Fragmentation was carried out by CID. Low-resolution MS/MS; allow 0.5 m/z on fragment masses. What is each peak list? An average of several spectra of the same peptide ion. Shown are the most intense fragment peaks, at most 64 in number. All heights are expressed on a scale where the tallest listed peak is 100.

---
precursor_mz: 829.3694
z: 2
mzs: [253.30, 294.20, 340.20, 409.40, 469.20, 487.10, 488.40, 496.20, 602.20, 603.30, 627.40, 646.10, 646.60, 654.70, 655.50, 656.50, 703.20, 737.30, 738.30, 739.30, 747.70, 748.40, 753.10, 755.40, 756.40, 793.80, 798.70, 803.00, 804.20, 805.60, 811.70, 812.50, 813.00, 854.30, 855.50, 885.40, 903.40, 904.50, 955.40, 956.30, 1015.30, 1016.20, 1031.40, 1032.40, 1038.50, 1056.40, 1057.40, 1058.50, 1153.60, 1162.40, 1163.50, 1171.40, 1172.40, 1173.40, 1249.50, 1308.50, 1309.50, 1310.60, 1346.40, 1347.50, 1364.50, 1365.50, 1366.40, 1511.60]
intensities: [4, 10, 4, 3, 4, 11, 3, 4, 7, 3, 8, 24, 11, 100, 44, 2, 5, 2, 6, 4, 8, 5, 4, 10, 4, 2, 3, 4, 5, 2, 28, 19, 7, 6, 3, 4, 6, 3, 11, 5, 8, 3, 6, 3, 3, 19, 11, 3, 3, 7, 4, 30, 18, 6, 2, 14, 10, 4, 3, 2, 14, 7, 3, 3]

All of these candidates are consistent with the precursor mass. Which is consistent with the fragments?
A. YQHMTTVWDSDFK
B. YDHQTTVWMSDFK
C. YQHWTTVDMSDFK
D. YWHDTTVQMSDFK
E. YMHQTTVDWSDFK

D, peptide YWHDTTVQMSDFK. The b and y ions that match come to 10 for A, 12 for B, 12 for C, 22 for D and 10 for E.

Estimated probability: 99%
Peak labels:
* 294.20 = y(2)
* 496.20 = y(4)
* 627.40 = y(5)
* 755.40 = y(6)
* 854.30 = y(7)
* 955.40 = y(8)
* 1056.40 = y(9)
* 1171.40 = y(10)
* 1308.50 = y(11)
* 654.70 = y(11)^2
* 487.10 = b(3)
* 602.20 = b(4)
* 703.20 = b(5)
* 804.20 = b(6)
* 903.40 = b(7)
* 1031.40 = b(8)
* 1162.40 = b(9)
* 1249.50 = b(10)
* 1364.50 = b(11)
* 1511.60 = b(12)
* 737.30 = y(6)-H2O
* 738.30 = y(6)-NH3
* 1038.50 = y(9)-H2O
* 1153.60 = y(10)-H2O
* 885.40 = b(7)-H2O
* 1346.40 = b(11)-H2O
* 603.30 = b(4) iso1
* 739.30 = y(6)-NH3 iso1
* 756.40 = y(6) iso1
* 904.50 = b(7) iso1
* 956.30 = y(8) iso1
* 1032.40 = b(8) iso1
* 1057.40 = y(9) iso1
* 1163.50 = b(9) iso1
* 1172.40 = y(10) iso1
* 1309.50 = y(11) iso1
* 1365.50 = b(11) iso1